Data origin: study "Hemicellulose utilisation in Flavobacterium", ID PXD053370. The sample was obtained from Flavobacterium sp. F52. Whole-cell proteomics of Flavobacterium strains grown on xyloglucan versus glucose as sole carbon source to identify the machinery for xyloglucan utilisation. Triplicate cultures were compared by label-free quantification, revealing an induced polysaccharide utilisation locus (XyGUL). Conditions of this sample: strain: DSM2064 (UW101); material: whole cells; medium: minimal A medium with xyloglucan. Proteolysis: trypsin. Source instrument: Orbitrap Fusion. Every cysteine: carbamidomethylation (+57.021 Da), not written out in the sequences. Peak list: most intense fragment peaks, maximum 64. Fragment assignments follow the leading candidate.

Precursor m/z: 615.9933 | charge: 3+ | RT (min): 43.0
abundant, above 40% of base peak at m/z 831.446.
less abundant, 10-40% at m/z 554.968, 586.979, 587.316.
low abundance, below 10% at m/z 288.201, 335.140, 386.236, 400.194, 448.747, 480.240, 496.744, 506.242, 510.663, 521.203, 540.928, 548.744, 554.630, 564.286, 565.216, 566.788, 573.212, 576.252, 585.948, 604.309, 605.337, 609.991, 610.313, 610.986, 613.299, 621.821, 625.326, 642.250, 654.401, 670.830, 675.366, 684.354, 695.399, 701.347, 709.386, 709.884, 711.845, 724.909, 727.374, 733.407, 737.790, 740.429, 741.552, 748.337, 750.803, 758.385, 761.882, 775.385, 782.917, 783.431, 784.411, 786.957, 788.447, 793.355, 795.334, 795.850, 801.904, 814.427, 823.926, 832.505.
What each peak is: [(740.429, "y6"), (709.386, "y11^2"), (782.917, "y12^2 +F"), (831.446, "y13^2 +P"), (554.630, "y13^3"), (586.979, "y14^3 +P"), (480.240, "b8^2"), (670.830, "b11^2 +FSF"), (727.374, "b12^2 +L"), (609.991, "parent-H2O^3"), (610.313, "parent-NH3^3"), (775.385, "internal PFRPNY"), (587.316, "y14^3 M+1"), (709.884, "y11^2 M+1")]
Match: SPPFRPNYFSFLFVK, 0.99
Mods: none | Precursor mass error: -1.8 ppm | Share of listed intensity explained: 52% | Cleavages seen: 8 of 14 | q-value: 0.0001 | Measured neutral mass: 1844.958 Da | Order not fixed by the main ion series: R5-Y8, S10-F11, F13-K15